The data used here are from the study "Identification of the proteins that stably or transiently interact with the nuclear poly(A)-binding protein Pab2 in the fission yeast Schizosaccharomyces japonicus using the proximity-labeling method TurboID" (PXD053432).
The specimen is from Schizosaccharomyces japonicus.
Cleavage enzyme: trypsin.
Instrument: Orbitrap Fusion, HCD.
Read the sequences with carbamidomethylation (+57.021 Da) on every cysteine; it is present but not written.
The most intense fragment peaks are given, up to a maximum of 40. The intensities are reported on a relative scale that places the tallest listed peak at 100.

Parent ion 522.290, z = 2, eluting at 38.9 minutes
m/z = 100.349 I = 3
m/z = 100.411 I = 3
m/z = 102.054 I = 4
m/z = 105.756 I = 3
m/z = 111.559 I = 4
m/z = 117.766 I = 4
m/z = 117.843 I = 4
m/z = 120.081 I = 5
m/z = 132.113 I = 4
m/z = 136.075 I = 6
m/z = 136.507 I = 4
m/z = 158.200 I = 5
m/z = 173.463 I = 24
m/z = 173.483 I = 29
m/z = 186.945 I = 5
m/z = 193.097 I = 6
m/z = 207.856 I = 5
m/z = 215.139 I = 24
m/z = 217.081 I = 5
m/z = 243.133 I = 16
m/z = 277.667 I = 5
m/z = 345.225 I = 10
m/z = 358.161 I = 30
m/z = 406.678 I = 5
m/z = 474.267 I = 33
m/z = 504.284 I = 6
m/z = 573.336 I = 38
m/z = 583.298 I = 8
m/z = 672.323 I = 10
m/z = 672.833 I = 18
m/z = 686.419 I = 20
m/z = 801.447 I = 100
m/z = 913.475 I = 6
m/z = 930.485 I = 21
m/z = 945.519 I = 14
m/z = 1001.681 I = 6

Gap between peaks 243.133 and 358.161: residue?
The separation is 115.028, consistent with aspartate (D) at residue mass 115.027.

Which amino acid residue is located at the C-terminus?
Arginine, symbol R.

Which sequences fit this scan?
LEDLVEIGR
Match confidence: very strong

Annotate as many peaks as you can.
801.447 [y7] | 573.336 [y5] | 474.267 [y4] | 358.161 [b3] | 215.139 [a2] | 930.485 [y8] | 686.419 [y6] | 243.133 [b2] | 345.225 [y3] | 102.054 [imm E]

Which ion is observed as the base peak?
Peak at m/z 801.447, assigned y7: the last 7 residues (DLVEIGR), charge 1+.

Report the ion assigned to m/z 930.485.
The peak at m/z 930.485 is y8: the last 8 residues (EDLVEIGR), charge 1+.

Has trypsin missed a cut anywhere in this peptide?
No, none.

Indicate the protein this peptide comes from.
Adenylyl cyclase-associated protein (cap1, B6JYT5), residues 28 to 36.